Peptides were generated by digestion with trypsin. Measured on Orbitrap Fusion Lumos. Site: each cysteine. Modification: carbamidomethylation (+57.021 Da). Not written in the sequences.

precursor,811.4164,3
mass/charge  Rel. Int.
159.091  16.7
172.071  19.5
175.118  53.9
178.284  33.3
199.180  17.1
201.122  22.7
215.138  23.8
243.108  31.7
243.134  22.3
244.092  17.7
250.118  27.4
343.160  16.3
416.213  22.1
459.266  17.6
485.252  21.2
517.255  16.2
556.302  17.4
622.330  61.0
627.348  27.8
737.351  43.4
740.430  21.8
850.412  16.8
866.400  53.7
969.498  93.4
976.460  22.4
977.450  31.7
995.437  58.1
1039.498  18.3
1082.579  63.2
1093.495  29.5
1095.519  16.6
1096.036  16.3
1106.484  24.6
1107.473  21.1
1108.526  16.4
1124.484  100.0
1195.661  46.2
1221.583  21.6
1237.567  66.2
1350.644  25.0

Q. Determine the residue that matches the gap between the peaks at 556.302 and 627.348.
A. The step is 71.046; alanine (A) has residue mass 71.037 and matches it.

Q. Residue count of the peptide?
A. 21 residues.

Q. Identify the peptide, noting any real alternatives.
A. KAINEALNDLLIEEEDYNGLR
Match confidence: 0.99

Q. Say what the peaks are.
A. y9 = 1124.484 | b9 = 969.498 | y10 = 1237.567 | b10 = 1082.579 | y5 = 622.330 | y8 = 995.437 | y1 = 175.118 | y7 = 866.400 | b11 = 1195.661 | y6 = 737.351 | b6 = 627.348 | y11 = 1350.644 | y9-18 = 1106.484 | internal IE-28 = 215.138 | internal IE = 243.134 | b7 = 740.430 | b9^2+ = 485.252 | internal NG = 172.071 | internal NE = 244.092 | y4 = 459.266 | b5 = 556.302 | y19-17^2+ = 1108.526 | internal LND = 343.160